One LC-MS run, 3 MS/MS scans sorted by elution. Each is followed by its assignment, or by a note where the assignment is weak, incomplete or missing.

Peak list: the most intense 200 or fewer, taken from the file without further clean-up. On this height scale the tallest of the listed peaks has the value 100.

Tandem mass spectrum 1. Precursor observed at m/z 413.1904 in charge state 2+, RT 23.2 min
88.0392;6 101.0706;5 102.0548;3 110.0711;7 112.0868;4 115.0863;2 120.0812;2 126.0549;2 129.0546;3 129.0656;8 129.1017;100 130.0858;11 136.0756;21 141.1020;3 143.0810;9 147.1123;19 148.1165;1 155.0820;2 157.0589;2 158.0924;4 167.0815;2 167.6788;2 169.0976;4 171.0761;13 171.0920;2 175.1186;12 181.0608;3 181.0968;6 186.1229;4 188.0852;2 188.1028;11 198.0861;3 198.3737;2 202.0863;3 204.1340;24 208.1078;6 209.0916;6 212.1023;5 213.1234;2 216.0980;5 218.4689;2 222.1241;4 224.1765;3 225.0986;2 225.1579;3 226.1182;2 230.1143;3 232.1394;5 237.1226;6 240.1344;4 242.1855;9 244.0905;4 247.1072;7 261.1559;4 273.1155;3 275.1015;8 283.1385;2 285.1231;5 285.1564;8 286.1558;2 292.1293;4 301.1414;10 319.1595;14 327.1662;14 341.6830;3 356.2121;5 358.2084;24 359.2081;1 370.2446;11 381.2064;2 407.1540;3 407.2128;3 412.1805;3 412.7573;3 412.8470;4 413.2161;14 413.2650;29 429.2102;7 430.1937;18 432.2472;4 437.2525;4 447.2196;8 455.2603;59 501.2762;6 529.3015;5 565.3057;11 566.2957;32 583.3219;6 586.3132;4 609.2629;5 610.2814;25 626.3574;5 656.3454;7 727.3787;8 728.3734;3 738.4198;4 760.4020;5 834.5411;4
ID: NTYQDGK, very likely, 90%
Monoisotopic mass: 824.3664 Da
Precursor mass error: -0.2 ppm
Protein: Citrate synthase (g.23397, A0A1B6FW63)
Neutral mass: 824.366 Da
Annotated peaks: 129.1017 = y1-H2O, 610.2814 = y5, 204.1340 = y2, 136.0756 = Y immonium, 147.1123 = y1, 430.1937 = y4-NH3, 319.1595 = y3, 188.1028 = a2, 130.0858 = y1-NH3, 447.2196 = y4, 429.2102 = y4-H2O, 88.0392 = D immonium, 216.0980 = b2, 101.0706 = Q immonium, 186.1229 = y2-H2O, 407.1540 = internal YQD, 198.0861 = b2-H2O, 148.1165 = y1 M+1

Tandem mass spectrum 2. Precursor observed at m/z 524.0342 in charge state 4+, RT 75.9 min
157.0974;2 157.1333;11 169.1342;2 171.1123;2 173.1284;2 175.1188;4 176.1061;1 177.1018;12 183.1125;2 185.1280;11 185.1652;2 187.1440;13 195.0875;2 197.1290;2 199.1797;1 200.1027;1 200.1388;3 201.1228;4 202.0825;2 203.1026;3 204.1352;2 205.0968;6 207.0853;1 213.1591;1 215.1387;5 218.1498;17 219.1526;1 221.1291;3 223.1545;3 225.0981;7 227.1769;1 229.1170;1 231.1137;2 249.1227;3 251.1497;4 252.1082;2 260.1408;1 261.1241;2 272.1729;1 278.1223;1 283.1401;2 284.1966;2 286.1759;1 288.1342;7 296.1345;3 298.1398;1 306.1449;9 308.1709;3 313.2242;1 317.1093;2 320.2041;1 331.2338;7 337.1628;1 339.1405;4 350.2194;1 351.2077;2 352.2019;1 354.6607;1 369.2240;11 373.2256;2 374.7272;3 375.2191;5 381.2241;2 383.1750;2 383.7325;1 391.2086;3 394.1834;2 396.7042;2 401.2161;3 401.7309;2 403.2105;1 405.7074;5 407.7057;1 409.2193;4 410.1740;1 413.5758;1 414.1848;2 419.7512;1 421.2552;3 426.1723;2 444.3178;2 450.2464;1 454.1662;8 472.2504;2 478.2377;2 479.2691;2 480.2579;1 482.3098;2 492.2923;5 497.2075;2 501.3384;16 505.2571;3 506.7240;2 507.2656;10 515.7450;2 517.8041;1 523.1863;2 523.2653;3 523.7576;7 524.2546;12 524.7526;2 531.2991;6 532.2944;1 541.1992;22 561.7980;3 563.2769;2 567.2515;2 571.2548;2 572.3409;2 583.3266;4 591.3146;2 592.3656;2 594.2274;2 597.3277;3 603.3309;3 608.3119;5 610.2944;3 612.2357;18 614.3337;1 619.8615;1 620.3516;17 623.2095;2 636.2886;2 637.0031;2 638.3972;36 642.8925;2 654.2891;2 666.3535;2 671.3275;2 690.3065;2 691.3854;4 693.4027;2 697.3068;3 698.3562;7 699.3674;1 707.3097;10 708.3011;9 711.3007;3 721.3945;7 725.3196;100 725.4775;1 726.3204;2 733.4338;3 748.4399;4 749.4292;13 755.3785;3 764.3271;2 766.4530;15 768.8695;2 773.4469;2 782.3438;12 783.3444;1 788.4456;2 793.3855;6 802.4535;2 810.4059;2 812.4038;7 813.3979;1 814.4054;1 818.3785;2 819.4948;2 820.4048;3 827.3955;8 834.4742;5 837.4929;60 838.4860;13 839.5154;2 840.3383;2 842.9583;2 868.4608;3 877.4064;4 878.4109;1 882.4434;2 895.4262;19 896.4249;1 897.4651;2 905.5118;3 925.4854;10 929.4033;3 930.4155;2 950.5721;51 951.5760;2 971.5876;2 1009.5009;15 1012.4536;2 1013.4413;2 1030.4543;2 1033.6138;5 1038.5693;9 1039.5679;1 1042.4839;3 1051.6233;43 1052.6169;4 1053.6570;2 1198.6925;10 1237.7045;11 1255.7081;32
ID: unknown
Neutral mass: 2092.108 Da

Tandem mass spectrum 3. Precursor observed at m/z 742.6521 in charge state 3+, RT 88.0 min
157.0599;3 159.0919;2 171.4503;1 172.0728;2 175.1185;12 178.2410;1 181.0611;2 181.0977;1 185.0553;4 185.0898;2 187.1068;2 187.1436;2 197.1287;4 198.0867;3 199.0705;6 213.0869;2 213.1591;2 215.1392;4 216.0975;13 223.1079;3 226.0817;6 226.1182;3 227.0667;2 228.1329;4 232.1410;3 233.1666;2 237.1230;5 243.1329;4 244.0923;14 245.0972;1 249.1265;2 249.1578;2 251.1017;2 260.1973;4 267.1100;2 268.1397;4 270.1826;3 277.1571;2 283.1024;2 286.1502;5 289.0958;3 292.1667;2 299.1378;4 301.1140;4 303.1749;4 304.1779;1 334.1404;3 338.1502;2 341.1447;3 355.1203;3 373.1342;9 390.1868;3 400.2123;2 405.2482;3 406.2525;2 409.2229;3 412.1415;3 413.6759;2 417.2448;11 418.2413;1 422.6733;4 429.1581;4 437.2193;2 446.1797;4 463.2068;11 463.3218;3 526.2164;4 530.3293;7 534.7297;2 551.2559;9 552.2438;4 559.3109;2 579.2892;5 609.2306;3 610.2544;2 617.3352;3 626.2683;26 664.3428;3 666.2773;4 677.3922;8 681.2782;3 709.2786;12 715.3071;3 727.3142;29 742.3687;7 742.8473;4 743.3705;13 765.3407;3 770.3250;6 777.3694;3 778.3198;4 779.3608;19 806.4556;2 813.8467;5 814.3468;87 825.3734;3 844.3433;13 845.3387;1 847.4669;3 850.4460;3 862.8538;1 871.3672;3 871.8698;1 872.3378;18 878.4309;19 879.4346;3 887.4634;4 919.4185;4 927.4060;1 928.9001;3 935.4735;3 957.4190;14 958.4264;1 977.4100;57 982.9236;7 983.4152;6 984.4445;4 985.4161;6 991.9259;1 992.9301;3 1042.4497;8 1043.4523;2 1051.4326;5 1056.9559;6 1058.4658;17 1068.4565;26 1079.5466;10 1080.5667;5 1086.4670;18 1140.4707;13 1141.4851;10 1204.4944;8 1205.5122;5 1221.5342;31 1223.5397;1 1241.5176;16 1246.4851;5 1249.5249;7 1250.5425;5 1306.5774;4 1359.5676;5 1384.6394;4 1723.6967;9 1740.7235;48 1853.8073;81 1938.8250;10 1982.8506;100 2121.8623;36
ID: unassigned
Neutral mass: 2224.934 Da

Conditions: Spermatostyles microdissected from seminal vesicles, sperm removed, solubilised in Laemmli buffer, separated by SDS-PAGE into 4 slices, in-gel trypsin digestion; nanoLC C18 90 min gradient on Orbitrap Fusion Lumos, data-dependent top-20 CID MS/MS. Conditions of this sample: organism: Cuerna striata; material: spermatostyles (pooled from several males); extract: SDS-PAGE gel slice, in-gel tryptic digest; fraction: gel slice 3. Proteins were cut into peptides with trypsin. Which instrument? Orbitrap Fusion Lumos.